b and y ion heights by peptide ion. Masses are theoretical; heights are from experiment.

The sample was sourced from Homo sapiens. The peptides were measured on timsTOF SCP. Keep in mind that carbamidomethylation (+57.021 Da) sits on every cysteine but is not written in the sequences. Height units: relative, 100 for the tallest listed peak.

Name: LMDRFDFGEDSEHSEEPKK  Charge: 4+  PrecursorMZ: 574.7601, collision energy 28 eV
372.2605 77 y3
427.7220 80 y7^2
463.2155 98 b7^2
492.2433 58 y8^2
501.3031 58 y4
535.7593 70 y9^2
593.2728 39 y10^2
630.3457 34 y5
717.3777 8 y6
721.7983 100 b12^2
759.8390 57 y13^2
778.3552 46 b6
854.4366 37 y7
898.3651 54 b15^2
982.4451 34 b8

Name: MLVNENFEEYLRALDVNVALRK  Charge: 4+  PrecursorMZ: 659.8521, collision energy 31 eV
245.1318 98 b2
344.2002 55 b3
487.3351 36 y4
586.4035 47 y5
587.2858 47 b5
684.4277 63 y12^2
700.4464 26 y6
765.9594 76 y13^2
895.0020 54 y15^2
919.4431 51 b15^2
1025.5576 68 y17^2
1025.9988 100 b17^2
1147.1003 47 y19^2

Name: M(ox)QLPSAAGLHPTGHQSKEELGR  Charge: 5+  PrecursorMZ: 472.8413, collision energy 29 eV
302.1585 93 y5^2
345.2245 46 y3
389.1853 90 b3
409.7220 45 y7^2
473.7513 72 y8^2
474.2671 37 y4
603.3097 77 y5
621.3153 48 y11^2
669.8417 100 y12^2
731.4046 62 y6
738.3711 72 y13^2
815.3937 46 b16^2
818.4366 50 y7
858.9424 83 y16^2
937.9770 58 y18^2
946.4952 34 y8